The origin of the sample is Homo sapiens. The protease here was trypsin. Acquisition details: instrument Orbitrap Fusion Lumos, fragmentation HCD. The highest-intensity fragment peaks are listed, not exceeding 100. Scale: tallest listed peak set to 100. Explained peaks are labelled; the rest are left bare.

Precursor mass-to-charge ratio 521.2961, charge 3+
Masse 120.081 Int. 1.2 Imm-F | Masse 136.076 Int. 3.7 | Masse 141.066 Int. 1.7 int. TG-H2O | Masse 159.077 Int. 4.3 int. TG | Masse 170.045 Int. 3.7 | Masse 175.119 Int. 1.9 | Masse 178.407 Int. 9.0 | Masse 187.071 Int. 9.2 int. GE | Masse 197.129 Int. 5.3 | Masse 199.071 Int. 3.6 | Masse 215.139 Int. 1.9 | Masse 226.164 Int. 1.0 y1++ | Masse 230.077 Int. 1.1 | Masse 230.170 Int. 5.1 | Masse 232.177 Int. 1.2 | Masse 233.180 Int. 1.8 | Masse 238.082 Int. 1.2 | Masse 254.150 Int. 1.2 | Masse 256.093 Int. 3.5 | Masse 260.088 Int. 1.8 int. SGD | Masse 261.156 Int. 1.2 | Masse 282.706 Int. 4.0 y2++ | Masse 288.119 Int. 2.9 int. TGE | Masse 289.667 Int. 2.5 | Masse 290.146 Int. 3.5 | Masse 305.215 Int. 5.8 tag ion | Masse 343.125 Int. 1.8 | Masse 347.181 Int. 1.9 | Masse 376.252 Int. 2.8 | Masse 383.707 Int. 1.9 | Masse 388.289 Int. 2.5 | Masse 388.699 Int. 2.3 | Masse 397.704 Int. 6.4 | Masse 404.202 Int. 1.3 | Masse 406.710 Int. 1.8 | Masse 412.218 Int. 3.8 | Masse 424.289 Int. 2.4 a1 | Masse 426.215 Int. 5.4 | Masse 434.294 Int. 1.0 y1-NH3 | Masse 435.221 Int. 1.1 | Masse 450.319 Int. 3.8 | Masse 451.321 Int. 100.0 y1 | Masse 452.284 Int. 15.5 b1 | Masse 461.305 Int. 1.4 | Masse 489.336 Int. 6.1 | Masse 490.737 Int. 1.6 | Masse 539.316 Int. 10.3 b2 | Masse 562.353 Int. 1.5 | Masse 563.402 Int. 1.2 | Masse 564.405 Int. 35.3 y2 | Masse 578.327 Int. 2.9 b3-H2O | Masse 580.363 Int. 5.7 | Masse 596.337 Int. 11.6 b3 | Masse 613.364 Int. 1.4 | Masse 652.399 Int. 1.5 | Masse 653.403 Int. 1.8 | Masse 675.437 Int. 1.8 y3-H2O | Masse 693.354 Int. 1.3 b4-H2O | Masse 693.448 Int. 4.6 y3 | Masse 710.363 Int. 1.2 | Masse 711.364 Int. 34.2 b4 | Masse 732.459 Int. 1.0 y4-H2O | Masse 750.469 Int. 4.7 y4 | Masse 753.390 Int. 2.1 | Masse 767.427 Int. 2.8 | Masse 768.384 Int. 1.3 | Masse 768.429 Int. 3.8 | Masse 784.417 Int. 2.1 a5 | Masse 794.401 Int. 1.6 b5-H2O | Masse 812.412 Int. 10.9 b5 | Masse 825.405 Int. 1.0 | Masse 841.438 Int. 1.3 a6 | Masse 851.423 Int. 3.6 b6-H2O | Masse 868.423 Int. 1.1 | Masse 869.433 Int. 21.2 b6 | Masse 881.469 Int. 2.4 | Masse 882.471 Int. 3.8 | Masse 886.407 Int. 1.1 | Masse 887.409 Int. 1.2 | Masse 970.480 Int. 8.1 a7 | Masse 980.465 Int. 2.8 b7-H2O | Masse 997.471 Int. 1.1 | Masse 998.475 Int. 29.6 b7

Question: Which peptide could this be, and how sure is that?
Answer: [+304.2071]-FSGDTGEIK[+304.2071] - very high, 99%

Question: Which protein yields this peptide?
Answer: RuvB-like 2 (RUVBL2, Q9Y230), residues 261 to 269.

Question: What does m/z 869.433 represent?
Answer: The m/z 869.433 peak is b6, meaning the first 6 residues (FSGDTG), charge 1+.